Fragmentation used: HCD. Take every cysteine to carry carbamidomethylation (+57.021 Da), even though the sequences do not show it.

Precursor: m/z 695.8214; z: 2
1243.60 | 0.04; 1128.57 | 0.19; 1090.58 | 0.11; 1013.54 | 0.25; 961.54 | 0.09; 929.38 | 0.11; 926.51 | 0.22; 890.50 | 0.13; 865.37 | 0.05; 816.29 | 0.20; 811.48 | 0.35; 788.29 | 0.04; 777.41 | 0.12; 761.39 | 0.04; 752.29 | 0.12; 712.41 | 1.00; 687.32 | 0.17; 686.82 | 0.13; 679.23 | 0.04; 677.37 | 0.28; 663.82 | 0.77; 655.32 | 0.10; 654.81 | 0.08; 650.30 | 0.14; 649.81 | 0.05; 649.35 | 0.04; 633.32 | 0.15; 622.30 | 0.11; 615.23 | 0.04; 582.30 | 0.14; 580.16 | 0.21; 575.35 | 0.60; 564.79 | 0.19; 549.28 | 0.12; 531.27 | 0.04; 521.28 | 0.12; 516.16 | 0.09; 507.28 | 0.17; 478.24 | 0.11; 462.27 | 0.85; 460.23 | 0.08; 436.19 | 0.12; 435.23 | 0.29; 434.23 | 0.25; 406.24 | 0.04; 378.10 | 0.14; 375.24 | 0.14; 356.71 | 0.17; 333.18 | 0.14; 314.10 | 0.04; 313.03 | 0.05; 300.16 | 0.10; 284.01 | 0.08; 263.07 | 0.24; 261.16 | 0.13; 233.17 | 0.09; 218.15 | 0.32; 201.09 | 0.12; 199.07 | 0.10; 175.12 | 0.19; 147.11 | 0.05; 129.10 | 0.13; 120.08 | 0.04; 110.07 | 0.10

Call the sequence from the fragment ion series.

With m/z 695.8214 and charge 2+, the precursor has a neutral mass of 1389.628 Da.

The y series goes from the C-terminus, and its starting value is water plus a proton (19.018):
y1 175.12: +156.10 = R
y3 375.24: +200.12 = a gap that may be L/I + S, or T + V (this step gives no order)
y4 462.27: +87.03 = S
y5 575.35: +113.08 = L/I
y6 712.41: +137.06 = H
y7 811.48: +99.07 = V
y8 926.51: +115.03 = D
y9 1013.54: +87.03 = S
y10 1128.57: +115.03 = D
y11 1243.60: +115.03 = D
Subtract the last y ion from the whole peptide (MH+): 147.04 = M(+15.99)

The b ladder begins at 1.007 (a proton) and is read from the N-terminus:
b2 263.07: +262.06 = a gap that may be D + M(+15.99), or M + M (this step gives no order)
b3 378.10: +115.03 = D
b5 580.16: +202.06 = a gap that may be A + M, or D + S (this step gives no order)
b6 679.23: +99.07 = V
b7 816.29: +137.06 = H
b8 929.38: +113.09 = L/I

So far the sequence reads M(ox)DDSDVHLS[200.12]R, with masses in place of the unread parts. Mass does not tell L from I, so L stands for either.

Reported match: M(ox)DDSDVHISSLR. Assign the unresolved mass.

200.12: SL, 200.116 by calculation
Its calculated mass is 1389.619 Da, and the precursor gives 1389.628.

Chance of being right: 99%
Ion assignments:
ion	m/z
y1	175.12
y3	375.24
y4	462.27
y5	575.35
y6	712.41
y6(2+)	356.71
y7	811.48
y7(2+)	406.24
y8	926.51
y9	1013.54
y9(2+)	507.28
y10	1128.57
y10(2+)	564.79
y11	1243.60
y11(2+)	622.30
b2	263.07
b3	378.10
b5	580.16
b6	679.23
b7	816.29
b8	929.38
b2-CH4SO	199.07
b3-CH4SO	314.10
b5-CH4SO	516.16
b6-CH4SO	615.23
b7-CH4SO	752.29
b8-CH4SO	865.37
a7	788.29
prec-CH4SO(2+)	663.82
prec-H2O(2+)	686.82
imm(H)	110.07
prec-H2O(2+) iso1	687.32